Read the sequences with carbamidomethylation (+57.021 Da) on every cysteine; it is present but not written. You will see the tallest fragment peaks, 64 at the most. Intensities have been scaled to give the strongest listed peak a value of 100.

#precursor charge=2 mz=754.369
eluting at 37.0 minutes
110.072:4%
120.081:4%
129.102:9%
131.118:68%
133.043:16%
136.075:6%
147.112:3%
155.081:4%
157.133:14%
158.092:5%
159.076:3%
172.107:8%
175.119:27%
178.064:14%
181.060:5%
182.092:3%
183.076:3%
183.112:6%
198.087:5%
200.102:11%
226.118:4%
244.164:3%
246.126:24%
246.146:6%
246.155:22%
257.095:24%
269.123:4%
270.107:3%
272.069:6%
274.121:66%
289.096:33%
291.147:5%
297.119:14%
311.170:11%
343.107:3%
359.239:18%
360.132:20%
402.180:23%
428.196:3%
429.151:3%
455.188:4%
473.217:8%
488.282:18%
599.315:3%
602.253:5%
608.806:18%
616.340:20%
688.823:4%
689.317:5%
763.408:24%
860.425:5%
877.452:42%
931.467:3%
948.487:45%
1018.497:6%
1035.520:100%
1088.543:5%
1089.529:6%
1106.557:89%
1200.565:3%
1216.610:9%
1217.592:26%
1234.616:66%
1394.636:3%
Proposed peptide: LCQASANFQEIAR [almost certain, 99%]
Mods: only the fixed ones
Chemical formula: C63H102N20O21S
Calculated monoisotopic mass: 1506.7249 Da
Intensity explained: 76%
Bond coverage: 12 of 12
From protein: Uncharacterized protein (PHATR_46929, B5Y488)
Location: 211-223
Residues the ladder does not order: none
Peak identities:
- 120.081: F immonium
- 133.043: C(cam) immonium
- 158.092: y1-NH3
- 159.076: AS internal
- 172.107: QA-CO internal
- 175.119: y1
- 200.102: QA internal
- 246.126: a2
- 246.155: y2
- 274.121: b2
- 289.096: CQ internal
- 359.239: y3
- 360.132: CQA internal
- 402.180: b3
- 473.217: b4
- 488.282: y4
- 599.315: y5-NH3
- 608.806: y11-H2O++
- 616.340: y5
- 688.823: y12-H2O++
- 689.317: y12-NH3++
- 763.408: y6
- 860.425: y7-NH3
- 877.452: y7
- 931.467: y8-NH3
- 948.487: y8
- 1018.497: y9-NH3
- 1035.520: y9
- 1088.543: y10-H2O
- 1089.529: y10-NH3
- 1106.557: y10
- 1216.610: y11-H2O
- 1217.592: y11-NH3
- 1234.616: y11
- 1394.636: y12

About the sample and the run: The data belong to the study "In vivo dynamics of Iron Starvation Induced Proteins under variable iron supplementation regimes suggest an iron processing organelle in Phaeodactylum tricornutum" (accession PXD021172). Sampled organism(s): Phaeodactylum tricornutum. Sample conditions: material: cells. Proteins were digested with trypsin. Measurements were performed with Q Exactive Plus as the instrument.